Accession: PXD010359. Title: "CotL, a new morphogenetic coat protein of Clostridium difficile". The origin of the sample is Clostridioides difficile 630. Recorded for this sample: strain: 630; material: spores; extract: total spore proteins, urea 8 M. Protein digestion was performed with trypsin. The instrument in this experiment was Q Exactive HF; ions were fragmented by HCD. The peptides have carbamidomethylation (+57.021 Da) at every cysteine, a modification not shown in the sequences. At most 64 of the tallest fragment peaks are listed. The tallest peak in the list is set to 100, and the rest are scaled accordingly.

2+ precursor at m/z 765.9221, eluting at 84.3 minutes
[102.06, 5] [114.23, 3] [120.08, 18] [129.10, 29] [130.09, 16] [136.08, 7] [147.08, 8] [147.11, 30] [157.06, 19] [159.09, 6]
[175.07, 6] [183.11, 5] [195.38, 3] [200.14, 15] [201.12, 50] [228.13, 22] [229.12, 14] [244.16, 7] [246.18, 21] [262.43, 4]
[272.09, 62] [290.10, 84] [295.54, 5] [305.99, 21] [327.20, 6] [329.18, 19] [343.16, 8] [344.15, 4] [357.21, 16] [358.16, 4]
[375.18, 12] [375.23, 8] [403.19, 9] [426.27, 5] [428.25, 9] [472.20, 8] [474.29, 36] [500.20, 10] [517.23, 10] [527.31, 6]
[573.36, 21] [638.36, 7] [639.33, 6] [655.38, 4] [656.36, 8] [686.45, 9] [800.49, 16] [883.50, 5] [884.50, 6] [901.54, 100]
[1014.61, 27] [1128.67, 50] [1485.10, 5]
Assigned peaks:
  147.11 y1+ +K
  246.18 y2+ +V
  375.23 y3+ +E
  474.29 y4+ +V
  573.36 y5+ +V
  686.45 y6+ +L
  800.49 y7+ +N
  901.54 y8+ +T
  1014.61 y9+ +I
  1128.67 y10+ +N
  175.07 b2+ +SS
  290.10 b3+ +D
  403.19 b4+ +I
  517.23 b5+ +N
  129.10 y1-H2O+
  130.09 y1-NH3+
  357.21 y3-H2O+
  884.50 y8-NH3+
  157.06 b2-H2O+
  272.09 b3-H2O+
  500.20 b5-NH3+
  147.08 a2+
  200.14 internal-IN-CO
  201.12 internal-DI-CO
  228.13 internal-IN
  229.12 internal-DI
  327.20 internal-NLV
  329.18 internal-NIT
  343.16 internal-DIN
  428.25 internal-TNLV
  102.06 Imm-E
Rank 1: SSDINITNLVVEVK (prob. 0.99)
Mods: none | Monoisotopic mass: 1529.8301 Da | Mass error: -0.3 ppm | Matched intensity: 83% | Bonds covered: 12 of 13 | Species: Clostridioides difficile | Neutral mass: 1529.830 Da